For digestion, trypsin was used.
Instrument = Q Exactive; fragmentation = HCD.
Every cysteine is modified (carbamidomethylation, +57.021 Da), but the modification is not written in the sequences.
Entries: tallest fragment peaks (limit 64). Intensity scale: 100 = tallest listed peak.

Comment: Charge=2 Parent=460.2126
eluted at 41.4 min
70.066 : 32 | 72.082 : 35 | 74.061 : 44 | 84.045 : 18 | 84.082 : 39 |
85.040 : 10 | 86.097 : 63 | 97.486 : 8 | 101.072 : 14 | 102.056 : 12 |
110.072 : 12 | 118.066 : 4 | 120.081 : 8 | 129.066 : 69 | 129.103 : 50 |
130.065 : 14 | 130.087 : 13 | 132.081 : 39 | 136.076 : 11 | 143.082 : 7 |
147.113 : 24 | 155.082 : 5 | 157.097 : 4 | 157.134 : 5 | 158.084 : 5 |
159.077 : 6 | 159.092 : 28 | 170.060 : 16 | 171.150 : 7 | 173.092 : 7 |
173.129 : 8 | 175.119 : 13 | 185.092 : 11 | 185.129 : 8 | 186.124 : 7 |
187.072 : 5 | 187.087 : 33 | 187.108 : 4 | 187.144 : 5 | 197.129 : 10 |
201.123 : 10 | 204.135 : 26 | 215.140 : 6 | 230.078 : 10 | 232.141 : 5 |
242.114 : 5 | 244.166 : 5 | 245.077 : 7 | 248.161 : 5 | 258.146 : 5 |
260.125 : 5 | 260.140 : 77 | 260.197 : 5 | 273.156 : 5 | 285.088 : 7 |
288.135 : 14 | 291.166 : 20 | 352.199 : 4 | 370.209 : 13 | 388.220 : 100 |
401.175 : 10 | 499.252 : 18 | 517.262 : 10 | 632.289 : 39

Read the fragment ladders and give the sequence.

The neutral mass is 918.411 Da for the 2+ precursor at m/z 460.2126.

The y series is read from the C-terminus and starts from water plus a proton (19.018):
y1 147.113: +128.095 = K
y2 204.135: +57.022 = G
y3 291.166: +87.031 = S
y4 388.220: +97.054 = P
y5 517.262: +129.042 = E
y6 632.289: +115.027 = D
Intact peptide (MH+) less the final y ion: 287.13 = a gap, perhaps M + R, or T + W

What the steps support is [287.13 Da]DEPSGK; they leave the rest open.

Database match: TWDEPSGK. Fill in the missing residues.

287.13 Da is TW, whose residues add up to 287.127.
Peptide mass: 918.408 Da (calculated).

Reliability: almost certain
Fragment assignments:
m/z 147.113: y1
m/z 204.135: y2
m/z 291.166: y3
m/z 388.220: y4
m/z 517.262: y5
m/z 632.289: y6
m/z 288.135: b2
m/z 129.103: y1-H2O
m/z 130.087: y1-NH3
m/z 186.124: y2-H2O
m/z 187.108: y2-NH3
m/z 273.156: y3-H2O
m/z 370.209: y4-H2O
m/z 499.252: y5-H2O
m/z 401.175: y7-NH3++
m/z 74.061: a1
m/z 260.140: a2
m/z 157.097: internal PS-CO
m/z 185.092: internal PS
m/z 242.114: internal PSG
m/z 245.077: internal DE
m/z 70.066: immonium P
m/z 84.045: immonium E-H2O
m/z 84.082: immonium K-NH3
m/z 102.056: immonium E
m/z 159.092: immonium W